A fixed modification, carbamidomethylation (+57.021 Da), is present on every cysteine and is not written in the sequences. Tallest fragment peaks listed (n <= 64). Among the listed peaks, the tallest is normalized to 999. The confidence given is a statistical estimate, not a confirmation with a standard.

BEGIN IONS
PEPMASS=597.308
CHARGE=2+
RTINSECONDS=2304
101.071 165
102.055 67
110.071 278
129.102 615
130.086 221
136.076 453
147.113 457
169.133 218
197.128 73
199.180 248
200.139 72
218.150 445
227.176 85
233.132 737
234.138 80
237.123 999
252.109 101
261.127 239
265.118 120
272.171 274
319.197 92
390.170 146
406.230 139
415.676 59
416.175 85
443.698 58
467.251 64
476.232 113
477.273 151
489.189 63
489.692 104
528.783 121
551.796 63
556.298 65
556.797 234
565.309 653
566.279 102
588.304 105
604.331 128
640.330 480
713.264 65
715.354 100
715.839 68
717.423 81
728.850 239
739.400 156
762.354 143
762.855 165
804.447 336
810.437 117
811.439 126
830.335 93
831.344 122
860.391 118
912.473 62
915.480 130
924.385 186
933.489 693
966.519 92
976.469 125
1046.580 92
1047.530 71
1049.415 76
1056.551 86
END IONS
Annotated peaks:
m/z 147.113: y1
m/z 218.150: y2
m/z 476.232: y4
m/z 604.331: y5
m/z 717.423: y6
m/z 804.447: y7
m/z 933.489: y8
m/z 467.251: y8++
m/z 1046.580: y9
m/z 261.127: b2
m/z 390.170: b3
m/z 976.469: b8
m/z 129.102: y1-H2O
m/z 130.086: y1-NH3
m/z 200.139: y2-H2O
m/z 915.480: y8-H2O
m/z 197.128: b2-CH4SO
m/z 912.473: b8-CH4SO
m/z 233.132: a2
m/z 565.309: precursor-CH4SO++
m/z 588.304: precursor-H2O++
m/z 102.055: Imm-E
Candidate: M[Oxidation]IESLKEEAK
Estimated confidence: 99%
Share of listed intensity explained: 45%
Cleavages seen: 8 of 9
Source protein: Ribonuclease Y (rny, A0A139KXS6)
Species: Bacteroides intestinalis
Residues the ladder does not order: none
Likely interfering peptide: TYGGHGEQM[Oxidation]AVYASTAK [z=3] - b2 265.118, y3 319.197, y4 406.230, y6 640.330, y7 739.400, y8 810.437

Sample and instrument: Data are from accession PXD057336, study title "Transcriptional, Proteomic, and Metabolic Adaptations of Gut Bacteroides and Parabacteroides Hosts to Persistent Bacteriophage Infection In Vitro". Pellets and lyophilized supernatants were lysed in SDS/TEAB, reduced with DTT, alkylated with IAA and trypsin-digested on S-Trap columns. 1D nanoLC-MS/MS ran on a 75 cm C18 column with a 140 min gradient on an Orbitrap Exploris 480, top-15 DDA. The enzyme used for digestion was trypsin. The fragmentation method was HCD, and the measurements were made on Orbitrap Exploris 480.